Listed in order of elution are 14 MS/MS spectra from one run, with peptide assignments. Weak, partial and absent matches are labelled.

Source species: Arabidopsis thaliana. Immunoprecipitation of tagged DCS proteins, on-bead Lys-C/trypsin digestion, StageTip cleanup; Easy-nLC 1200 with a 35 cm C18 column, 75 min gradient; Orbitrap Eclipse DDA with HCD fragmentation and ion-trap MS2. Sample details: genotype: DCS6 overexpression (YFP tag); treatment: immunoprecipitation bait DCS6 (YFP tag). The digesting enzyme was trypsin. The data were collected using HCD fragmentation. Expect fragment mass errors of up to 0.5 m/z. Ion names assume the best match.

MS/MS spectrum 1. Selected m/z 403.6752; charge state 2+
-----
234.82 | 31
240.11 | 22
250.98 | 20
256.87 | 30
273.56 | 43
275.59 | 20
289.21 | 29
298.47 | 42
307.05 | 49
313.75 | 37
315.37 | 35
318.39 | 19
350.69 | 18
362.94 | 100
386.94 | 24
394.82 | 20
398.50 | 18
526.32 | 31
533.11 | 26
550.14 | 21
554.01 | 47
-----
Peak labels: no assignments
Potential peptides: none found

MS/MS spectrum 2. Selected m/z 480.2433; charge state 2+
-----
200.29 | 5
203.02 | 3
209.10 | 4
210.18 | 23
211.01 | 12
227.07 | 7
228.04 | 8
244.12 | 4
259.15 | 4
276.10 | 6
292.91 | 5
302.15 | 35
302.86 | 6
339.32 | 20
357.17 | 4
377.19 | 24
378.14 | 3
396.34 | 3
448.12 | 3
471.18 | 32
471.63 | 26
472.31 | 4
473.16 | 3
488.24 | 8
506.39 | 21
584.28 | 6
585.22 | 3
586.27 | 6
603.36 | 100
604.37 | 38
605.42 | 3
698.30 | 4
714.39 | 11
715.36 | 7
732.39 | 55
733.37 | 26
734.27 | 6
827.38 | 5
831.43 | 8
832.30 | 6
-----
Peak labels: y2 (276.10) | y3 (377.19) | y4 (506.39) | y5 (603.36) | y5²⁺ (302.15) | y6 (732.39) | y7 (831.43) | b2 (228.04) | b3 (357.17) | y2-NH3 (259.15) | y4-H2O (488.24) | y5-NH3 (586.27) | y6-H2O (714.39) | b2-H2O (210.18) | b3-H2O (339.32) | a2 (200.29) | parent-H2O²⁺ (471.18) | y3+i (378.14) | y5+i (604.37) | y6+i (733.37)
Potential peptides:
* QVEPETTR	0.98
PTMs: none
Cleavages seen: 6 of 7

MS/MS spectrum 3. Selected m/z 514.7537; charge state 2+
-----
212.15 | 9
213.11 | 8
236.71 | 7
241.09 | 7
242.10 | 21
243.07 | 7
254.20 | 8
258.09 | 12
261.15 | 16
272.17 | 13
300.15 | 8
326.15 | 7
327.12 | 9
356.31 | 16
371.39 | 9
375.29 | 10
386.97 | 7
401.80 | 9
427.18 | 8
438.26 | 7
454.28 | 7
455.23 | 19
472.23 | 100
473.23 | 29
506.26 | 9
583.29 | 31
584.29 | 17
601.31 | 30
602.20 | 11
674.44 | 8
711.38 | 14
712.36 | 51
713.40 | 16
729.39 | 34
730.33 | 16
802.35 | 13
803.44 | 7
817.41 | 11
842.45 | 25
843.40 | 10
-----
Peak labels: y2 (261.15) | y3 (375.29) | y4 (472.23) | y4²⁺ (236.71) | y5 (601.31) | y6 (729.39) | y7 (842.45) | b3 (300.15) | y4-H2O (454.28) | y4-NH3 (455.23) | y6-H2O (711.38) | y6-NH3 (712.36) | y6-H2O²⁺ (356.31) | a3 (272.17) | y4+i (473.23) | y5+i (602.20) | y6-NH3+i (713.40) | y6+i (730.33) | y7+i (843.40)
Potential peptides:
* GEIQEPNNK	0.95
PTMs: none
Cleavages seen: 6 of 8

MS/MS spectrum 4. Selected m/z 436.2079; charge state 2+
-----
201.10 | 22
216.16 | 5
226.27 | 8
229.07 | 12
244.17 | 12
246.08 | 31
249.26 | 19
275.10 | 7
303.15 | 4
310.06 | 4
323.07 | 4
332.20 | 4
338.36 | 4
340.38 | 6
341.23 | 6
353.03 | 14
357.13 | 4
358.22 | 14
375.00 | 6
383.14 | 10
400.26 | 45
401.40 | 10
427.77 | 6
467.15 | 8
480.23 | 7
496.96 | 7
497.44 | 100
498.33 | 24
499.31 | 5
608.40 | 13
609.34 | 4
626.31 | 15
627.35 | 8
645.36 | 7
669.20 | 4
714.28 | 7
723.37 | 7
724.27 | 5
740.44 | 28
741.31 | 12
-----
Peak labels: y5 (626.31) | y6 (740.44) | b2 (246.08) | b4 (497.44) | b4²⁺ (249.26) | y3-H2O (357.13) | y3-NH3 (358.22) | y5-H2O (608.40) | y6-NH3 (723.37) | b2-NH3 (229.07) | b4-NH3 (480.23) | a3 (332.20) | b4+i (498.33) | y5+i (627.35) | y6+i (741.31)
Potential peptides:
* MNNHDIK	0.25

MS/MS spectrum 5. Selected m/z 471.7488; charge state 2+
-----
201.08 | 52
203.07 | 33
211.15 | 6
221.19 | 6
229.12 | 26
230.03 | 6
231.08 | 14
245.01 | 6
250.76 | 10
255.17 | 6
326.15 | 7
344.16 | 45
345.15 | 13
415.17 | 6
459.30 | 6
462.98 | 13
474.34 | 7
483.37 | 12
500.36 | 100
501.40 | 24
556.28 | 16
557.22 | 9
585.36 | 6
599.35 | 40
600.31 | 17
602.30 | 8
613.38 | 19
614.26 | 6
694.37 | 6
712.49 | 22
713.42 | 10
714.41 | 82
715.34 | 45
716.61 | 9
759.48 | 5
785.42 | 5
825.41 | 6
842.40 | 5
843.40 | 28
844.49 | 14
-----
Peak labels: y4 (500.36) | y4²⁺ (250.76) | y5 (599.35) | y6 (714.41) | y7 (843.40) | b2 (229.12) | b3 (344.16) | y7-H2O (825.41) | b2-H2O (211.15) | b3-H2O (326.15) | a2 (201.08) | a4 (415.17) | parent-H2O²⁺ (462.98) | y4+i (501.40) | y5+i (600.31) | y6+i (715.34) | y7+i (844.49)
Potential peptides:
* VEDVPIDR	0.80

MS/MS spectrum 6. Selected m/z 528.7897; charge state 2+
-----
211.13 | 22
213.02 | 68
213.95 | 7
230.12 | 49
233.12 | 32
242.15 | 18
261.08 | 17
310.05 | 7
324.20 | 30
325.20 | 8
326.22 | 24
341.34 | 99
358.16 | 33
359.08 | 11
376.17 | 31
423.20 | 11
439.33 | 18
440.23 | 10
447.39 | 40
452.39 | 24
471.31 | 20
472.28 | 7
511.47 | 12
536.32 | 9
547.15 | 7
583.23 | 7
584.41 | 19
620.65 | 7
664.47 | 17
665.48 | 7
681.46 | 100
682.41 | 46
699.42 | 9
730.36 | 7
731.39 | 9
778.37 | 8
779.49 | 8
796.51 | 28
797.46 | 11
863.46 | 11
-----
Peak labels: no assignments
Potential peptides: unidentified

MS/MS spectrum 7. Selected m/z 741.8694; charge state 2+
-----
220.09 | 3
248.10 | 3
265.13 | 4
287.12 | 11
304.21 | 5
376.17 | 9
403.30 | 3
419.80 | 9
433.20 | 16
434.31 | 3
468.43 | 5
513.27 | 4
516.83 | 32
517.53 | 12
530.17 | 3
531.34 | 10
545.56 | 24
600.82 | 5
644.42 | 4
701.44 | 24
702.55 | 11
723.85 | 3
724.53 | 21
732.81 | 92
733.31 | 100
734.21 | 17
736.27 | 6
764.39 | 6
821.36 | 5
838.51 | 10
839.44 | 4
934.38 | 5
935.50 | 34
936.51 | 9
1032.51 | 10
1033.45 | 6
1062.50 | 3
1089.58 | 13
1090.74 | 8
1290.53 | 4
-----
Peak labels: no assignments
Potential peptides: unassigned

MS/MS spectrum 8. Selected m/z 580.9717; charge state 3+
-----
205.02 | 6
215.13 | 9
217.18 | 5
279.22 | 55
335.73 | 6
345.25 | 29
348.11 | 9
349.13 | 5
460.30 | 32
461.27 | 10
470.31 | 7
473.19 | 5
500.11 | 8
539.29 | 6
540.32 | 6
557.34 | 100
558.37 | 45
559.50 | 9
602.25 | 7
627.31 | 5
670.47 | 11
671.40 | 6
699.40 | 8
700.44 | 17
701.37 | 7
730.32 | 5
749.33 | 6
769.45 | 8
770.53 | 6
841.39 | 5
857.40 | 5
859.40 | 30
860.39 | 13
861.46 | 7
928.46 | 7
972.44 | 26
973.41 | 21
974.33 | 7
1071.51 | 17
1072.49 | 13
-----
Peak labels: no assignments
Potential peptides: no peptide assigned

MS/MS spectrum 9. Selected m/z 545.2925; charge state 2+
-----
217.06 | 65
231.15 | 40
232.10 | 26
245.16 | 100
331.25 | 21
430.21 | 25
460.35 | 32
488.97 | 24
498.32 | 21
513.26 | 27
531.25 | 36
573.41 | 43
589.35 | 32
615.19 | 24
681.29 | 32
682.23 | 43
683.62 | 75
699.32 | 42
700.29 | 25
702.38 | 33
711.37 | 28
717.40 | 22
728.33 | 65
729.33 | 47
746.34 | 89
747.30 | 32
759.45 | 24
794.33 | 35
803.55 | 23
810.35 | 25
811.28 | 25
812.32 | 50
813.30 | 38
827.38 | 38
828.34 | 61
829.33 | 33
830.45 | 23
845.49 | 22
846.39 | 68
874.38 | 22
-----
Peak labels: no assignments
Potential peptides: unknown

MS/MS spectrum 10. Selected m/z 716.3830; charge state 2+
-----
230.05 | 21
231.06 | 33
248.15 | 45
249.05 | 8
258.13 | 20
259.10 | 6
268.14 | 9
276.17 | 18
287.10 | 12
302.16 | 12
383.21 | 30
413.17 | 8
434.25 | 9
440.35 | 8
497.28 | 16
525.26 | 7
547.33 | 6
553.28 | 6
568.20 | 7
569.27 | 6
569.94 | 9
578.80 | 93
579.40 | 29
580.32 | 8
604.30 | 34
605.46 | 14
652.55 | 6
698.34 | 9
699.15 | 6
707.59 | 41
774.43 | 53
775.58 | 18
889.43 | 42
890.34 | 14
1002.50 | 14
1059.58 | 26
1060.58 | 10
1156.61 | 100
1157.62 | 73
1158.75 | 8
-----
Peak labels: no assignments
Potential peptides: unassigned

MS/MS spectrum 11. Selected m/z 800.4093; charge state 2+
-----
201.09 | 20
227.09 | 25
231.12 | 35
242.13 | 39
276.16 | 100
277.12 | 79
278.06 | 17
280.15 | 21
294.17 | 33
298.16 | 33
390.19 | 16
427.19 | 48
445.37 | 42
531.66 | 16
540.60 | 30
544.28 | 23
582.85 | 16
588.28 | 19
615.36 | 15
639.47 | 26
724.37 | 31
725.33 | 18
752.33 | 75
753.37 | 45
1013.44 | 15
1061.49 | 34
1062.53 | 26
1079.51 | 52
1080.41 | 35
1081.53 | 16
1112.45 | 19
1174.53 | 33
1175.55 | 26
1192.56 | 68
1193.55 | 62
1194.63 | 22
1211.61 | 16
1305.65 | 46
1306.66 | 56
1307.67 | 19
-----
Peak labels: no assignments
Potential peptides: no peptide assigned

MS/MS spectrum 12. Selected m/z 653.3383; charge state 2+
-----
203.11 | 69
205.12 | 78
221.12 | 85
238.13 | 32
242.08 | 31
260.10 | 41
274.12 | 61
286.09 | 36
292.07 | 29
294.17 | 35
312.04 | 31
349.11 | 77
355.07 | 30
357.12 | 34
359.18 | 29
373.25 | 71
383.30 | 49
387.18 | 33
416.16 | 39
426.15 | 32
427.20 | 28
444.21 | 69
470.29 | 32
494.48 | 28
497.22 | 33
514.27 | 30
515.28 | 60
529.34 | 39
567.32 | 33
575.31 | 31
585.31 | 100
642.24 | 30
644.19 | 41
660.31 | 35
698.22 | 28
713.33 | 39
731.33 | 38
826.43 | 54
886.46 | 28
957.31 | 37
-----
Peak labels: no assignments
Potential peptides: no reliable match

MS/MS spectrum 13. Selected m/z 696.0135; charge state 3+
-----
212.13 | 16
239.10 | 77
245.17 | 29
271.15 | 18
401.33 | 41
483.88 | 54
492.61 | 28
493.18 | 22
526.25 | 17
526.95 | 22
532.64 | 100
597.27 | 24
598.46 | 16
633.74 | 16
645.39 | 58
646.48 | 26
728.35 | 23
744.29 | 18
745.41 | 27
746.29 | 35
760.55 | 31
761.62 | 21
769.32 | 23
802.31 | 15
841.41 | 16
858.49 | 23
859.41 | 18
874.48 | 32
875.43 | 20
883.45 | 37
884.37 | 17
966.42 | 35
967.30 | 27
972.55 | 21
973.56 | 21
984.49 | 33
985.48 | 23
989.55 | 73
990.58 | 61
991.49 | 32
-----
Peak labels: no assignments
Potential peptides: no peptide assigned

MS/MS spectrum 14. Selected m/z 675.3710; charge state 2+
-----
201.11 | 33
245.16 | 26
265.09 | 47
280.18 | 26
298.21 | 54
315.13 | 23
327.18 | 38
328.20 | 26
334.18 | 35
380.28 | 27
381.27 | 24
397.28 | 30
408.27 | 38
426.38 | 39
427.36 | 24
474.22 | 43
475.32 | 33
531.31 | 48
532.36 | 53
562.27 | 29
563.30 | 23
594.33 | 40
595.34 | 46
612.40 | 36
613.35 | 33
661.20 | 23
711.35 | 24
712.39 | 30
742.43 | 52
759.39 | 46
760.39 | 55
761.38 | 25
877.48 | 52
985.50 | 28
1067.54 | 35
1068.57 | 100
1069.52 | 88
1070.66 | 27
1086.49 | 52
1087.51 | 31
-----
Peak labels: no assignments
Potential peptides: unidentified